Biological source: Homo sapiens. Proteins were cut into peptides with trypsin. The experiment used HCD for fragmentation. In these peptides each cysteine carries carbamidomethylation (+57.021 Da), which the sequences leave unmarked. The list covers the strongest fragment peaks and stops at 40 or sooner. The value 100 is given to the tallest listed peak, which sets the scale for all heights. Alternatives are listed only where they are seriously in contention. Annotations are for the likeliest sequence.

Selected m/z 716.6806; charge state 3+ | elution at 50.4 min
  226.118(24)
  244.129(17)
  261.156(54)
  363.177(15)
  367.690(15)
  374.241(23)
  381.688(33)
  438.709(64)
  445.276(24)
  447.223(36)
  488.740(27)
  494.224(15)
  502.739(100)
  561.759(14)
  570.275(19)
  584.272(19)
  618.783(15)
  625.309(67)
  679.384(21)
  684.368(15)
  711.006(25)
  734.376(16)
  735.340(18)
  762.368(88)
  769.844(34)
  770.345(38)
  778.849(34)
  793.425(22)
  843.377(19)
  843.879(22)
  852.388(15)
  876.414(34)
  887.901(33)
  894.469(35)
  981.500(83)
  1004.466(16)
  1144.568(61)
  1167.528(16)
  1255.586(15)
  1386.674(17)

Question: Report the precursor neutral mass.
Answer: 2147.020 Da, obtained as 3 × (m/z − 1.00728).

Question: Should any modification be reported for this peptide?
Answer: Yes, it is modified: carbamylation on the N-terminus.

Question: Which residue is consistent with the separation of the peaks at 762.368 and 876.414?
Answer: Subtraction gives 114.046, which matches the residue mass of asparagine (N) (114.043).

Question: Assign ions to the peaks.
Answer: b7(2+) 502.739 | b5 762.368 | y9 981.500 | b4 625.309 | b6(2+) 438.709 | y10 1144.568 | y2 261.156 | b12-NH3(2+) 770.345 | y8 894.469 | b6 876.414 | b12-H2O(2+) 769.844 | b12(2+) 778.849 | b5(2+) 381.688 | b14(2+) 887.901 | parent-NH3(3+) 711.006 | y4 445.276 | y3 374.241 | y7 793.425 | b13-NH3(2+) 843.879 | y6 679.384 | b8(2+) 584.272 | b13-H2O(2+) 843.377 | b11(2+) 735.340 | y12 1386.674 | y2-NH3 244.129 | b7 1004.466 | a5 734.376 | b8 1167.528 | b7-NH3(2+) 494.224 | b2 363.177 | y11-NH3 1255.586 | b9-H2O(2+) 618.783 | b13(2+) 852.388

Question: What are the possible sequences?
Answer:
#1 [Carbamyl]-YRVYHNQYSTNSFALNK [99%]

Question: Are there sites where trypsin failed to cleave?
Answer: It contains 1, located after R2.

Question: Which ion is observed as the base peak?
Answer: m/z: 502.739 | Ion: b7(2+) | Description: the first 7 residues (YRVYHNQ), charge 2+

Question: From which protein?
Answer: Nucleosome-remodeling factor subunit BPTF (BPTF, Q12830), residues 848 to 864.

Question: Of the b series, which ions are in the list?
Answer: b2, b4, b5, b6, b7, b8, b11, b12, b13 and b14.